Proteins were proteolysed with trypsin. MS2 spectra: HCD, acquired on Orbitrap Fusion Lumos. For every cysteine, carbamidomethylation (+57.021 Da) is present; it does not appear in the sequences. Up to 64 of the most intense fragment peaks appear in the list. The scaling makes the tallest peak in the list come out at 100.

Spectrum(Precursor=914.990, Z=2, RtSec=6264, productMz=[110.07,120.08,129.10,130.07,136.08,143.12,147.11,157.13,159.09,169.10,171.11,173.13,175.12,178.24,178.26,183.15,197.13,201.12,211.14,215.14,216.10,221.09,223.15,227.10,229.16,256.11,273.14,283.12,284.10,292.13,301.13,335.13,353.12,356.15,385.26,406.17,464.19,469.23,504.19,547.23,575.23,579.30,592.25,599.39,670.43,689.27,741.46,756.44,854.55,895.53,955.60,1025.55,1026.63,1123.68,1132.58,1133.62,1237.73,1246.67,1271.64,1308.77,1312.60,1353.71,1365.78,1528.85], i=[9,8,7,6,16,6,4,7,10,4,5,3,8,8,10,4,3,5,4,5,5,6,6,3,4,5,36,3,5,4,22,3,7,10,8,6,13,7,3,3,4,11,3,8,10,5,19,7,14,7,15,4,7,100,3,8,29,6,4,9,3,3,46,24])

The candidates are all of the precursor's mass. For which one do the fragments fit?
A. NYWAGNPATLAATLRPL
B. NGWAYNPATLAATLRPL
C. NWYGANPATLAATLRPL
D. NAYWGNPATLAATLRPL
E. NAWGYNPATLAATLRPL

C, that is, NWYGANPATLAATLRPL.

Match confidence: 0.99
Assigned peaks:
| m/z | ion |
|---|---|
| 136.08 | imm Y |
| 159.09 | imm W |
| 169.10 | int(PA) |
| 197.13 | int(TL-H2O) |
| 211.14 | y2-H2O |
| 215.14 | int(TL) |
| 221.09 | int(YG) |
| 229.16 | y2 |
| 273.14 | a2 |
| 283.12 | b2-H2O |
| 284.10 | b2-NH3 |
| 292.13 | int(YGA) |
| 301.13 | b2 |
| 385.26 | y3 |
| 464.19 | b3 |
| 504.19 | b4-NH3 |
| 575.23 | b5-NH3 |
| 592.25 | b5 |
| 599.39 | y5 |
| 670.43 | y6 |
| 689.27 | b6-NH3 |
| 741.46 | y7 |
| 854.55 | y8 |
| 955.60 | y9 |
| 1026.63 | y10 |
| 1123.68 | y11 |
| 1237.73 | y12 |
| 1308.77 | y13 |
| 1365.78 | y14 |
| 1528.85 | y15 |